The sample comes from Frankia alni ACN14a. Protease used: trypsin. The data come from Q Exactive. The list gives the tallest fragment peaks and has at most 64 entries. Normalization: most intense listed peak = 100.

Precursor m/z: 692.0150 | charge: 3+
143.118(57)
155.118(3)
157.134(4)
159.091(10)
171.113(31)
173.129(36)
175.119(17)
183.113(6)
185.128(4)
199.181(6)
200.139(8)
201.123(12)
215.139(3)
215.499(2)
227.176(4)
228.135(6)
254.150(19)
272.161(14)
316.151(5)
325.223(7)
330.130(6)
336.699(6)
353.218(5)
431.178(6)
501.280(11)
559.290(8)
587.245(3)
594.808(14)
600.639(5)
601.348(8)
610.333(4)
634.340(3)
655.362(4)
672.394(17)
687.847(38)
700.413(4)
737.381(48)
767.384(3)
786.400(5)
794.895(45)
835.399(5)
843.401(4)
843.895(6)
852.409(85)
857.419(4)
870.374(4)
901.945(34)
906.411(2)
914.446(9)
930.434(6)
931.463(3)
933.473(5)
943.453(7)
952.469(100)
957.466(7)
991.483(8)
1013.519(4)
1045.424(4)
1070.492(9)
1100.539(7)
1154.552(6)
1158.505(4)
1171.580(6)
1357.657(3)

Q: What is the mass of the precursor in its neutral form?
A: The neutral mass is 2073.023 Da, from (m/z − 1.00728) × 3.

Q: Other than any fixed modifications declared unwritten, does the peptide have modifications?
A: The answer is no.

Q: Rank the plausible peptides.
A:
  AVTVDDVWASVGSDNLNRR, 99%

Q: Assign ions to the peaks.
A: {"143.118": "a2", "159.091": "imm(W)", "171.113": "b2", "173.129": "VT-CO internal", "175.119": "y1", "183.113": "VT-H2O internal", "200.139": "NL-CO internal", "201.123": "VT internal", "228.135": "NL internal", "254.150": "b3-H2O", "272.161": "b3", "316.151": "TVD internal", "330.130": "VDD internal", "336.699": "y5 2+", "353.218": "b4-H2O", "431.178": "TVDD internal", "559.290": "y10 2+", "594.808": "y11 2+", "655.362": "y5-NH3", "672.394": "y5", "687.847": "y12 2+", "737.381": "y13 2+", "794.895": "y14 2+", "843.401": "y15-H2O 2+", "843.895": "y15-NH3 2+", "852.409": "y15 2+", "857.419": "y7-NH3", "901.945": "y16 2+", "914.446": "y8-NH3", "931.463": "y8", "943.453": "y17-H2O 2+", "952.469": "y17 2+", "957.466": "b9", "1013.519": "y9-NH3", "1100.539": "y10-NH3", "1171.580": "y11-NH3", "1357.657": "y12-NH3"}

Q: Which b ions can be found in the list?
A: b2, b3 and b9.

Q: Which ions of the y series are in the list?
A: y1, y5, y8, y10, y11, y12, y13, y14, y15, y16 and y17.

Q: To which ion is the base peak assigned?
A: The ion observed at m/z 952.469 is y17 2+. It represents the last 17 residues (TVDDVWASVGSDNLNRR), charge 2+.